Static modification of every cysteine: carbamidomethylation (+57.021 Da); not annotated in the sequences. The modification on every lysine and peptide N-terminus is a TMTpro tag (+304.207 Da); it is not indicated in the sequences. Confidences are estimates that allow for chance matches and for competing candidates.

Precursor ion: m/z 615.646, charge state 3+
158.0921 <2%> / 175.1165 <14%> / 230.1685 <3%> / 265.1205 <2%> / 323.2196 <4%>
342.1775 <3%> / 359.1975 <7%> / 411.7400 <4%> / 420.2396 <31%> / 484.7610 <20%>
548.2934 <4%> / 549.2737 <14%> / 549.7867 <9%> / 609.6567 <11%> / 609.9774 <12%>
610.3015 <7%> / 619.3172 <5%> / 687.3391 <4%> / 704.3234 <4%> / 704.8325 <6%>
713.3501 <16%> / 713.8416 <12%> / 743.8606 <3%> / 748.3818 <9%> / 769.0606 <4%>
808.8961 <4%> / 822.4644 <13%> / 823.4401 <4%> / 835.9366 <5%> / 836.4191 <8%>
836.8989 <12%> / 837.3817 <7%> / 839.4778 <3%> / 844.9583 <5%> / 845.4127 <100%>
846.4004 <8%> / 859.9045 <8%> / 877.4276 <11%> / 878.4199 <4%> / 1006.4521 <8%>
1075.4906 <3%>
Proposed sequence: DQAEEEPNRIPSR [0.99]
Elemental formula: C70[13C]7H126N22[15N]2O28 | Calculated monoisotopic mass: 1843.9349 Da | Matched intensity: 44% | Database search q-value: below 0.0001 | Species: Homo sapiens | Observed mass: 1843.916 Da | Order not shown by the fragments: A3-E4, P7-R9, P11-S12
Marked peaks: [(420.2396, "b1"), (484.7610, "y8++"), (713.3501, "y12++"), (549.2737, "y9++"), (175.1165, "y1"), (822.4644, "y7-NH3"), (609.9774, "precursor-NH3+++"), (877.4276, "b5"), (748.3818, "b4"), (1006.4521, "b6"), (359.1975, "y3"), (704.8325, "y12-NH3++"), (548.2934, "b2"), (687.3391, "b9++"), (743.8606, "b10++"), (839.4778, "y7"), (342.1775, "y3-NH3"), (158.0921, "y1-NH3")]

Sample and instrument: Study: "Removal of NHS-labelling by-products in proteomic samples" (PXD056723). The study covers Homo sapiens and Bos taurus. Recorded for this sample: strain: Expi293; material: cell line tryptic peptides; treatment: Tris quench. The proteins were cleaved with trypsin. The mass spectrometer used was Orbitrap Ascend, with HCD as the fragmentation method.